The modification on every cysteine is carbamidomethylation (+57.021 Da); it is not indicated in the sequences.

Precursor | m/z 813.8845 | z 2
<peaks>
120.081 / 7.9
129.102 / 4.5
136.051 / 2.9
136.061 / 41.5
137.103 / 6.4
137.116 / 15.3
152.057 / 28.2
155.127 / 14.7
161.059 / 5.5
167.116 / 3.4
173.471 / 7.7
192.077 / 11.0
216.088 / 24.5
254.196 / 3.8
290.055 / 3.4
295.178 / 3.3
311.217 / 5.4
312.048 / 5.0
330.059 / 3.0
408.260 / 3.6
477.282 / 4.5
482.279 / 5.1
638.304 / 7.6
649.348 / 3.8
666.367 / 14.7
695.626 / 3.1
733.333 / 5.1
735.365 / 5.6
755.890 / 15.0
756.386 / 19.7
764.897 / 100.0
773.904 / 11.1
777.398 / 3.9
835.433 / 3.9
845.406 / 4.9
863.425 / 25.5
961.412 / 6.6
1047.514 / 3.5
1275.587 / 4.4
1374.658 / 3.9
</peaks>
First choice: R(+10)QLS(ph)EEQPSGNGVK(+8)
Probability: 99%
Next best: nothing close
Elemental formula: C50[13C]12H106N15[15N]6O27P
Intensity explained: 52%
Protein: mRNA (2'-O-methyladenosine-N(6)-)-methyltransferase (PCIF1, Q9H4Z3)
Protein's organism: Homo sapiens
Order taken from the database: R1-Q2, S4-Q7, P8-S9, G10-N11
Interpreted peaks:
- y1+, 155.13
- y2+, 254.20
- y3+, 311.22
- y5+, 482.28
- y7+, 666.37
- b2+, 295.18
- b3+, 408.26
- b7+, 961.41
- y1-H2O+, 137.12
- y7-NH3+, 649.35
- y8-NH3+, 777.40
- b4-H3PO4+, 477.28
- b6-H3PO4+, 735.37
- b7-H3PO4+, 863.43
- b9-H3PO4+, 1047.51
- b12-H3PO4+, 1275.59
- b12-H3PO4++, 638.30
- b13-H3PO4+, 1374.66
- prec-H3PO4++, 764.90

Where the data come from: The biological source of the sample is Homo sapiens. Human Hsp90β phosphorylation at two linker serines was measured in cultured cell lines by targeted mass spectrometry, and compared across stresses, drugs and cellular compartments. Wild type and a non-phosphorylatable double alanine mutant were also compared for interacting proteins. Which instrument? Orbitrap Fusion.